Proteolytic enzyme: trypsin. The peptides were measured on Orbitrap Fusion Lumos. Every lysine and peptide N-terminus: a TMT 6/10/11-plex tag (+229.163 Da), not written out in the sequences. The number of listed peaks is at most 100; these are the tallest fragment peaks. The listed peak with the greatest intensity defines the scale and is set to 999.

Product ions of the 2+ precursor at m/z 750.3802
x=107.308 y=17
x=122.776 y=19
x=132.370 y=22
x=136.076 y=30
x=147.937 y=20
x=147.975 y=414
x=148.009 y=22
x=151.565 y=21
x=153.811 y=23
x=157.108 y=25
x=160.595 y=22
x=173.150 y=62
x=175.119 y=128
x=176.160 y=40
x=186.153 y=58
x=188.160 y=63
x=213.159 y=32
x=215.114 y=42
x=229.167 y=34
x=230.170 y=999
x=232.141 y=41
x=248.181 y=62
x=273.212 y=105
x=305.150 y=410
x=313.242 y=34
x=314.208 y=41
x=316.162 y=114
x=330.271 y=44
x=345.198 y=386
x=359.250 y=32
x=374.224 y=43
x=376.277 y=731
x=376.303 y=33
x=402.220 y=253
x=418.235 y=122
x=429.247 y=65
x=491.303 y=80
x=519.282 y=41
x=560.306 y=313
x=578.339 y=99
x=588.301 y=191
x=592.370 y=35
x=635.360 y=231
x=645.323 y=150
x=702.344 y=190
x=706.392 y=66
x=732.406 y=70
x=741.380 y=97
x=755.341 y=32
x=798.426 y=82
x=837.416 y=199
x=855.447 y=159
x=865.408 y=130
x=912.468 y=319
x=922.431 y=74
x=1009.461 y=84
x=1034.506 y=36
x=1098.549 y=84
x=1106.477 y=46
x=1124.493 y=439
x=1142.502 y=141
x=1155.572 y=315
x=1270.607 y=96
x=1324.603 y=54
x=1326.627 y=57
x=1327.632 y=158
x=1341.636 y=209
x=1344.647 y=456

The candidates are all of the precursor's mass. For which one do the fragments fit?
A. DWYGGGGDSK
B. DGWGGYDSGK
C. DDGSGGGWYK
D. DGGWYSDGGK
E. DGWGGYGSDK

The answer is E. Counting the matched b and y ions gives 8 for A, 14 for B, 4 for C, 8 for D and 18 for E.

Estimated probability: 99%
Assigned peaks:
136.08 → Imm-Y
230.17 → tag ion
345.20 → b1
359.25 → y1-NH3
374.22 → a2
376.28 → y1
402.22 → b2
491.30 → y2
560.31 → a3
578.34 → y3
588.30 → b3
635.36 → y4
645.32 → b4
702.34 → b5
741.38 → precursor-H2O^2+
798.43 → y5
837.42 → a6
855.45 → y6
865.41 → b6
912.47 → y7
922.43 → b7
1009.46 → b8
1098.55 → y8
1106.48 → b9-H2O
1124.49 → b9
1155.57 → y9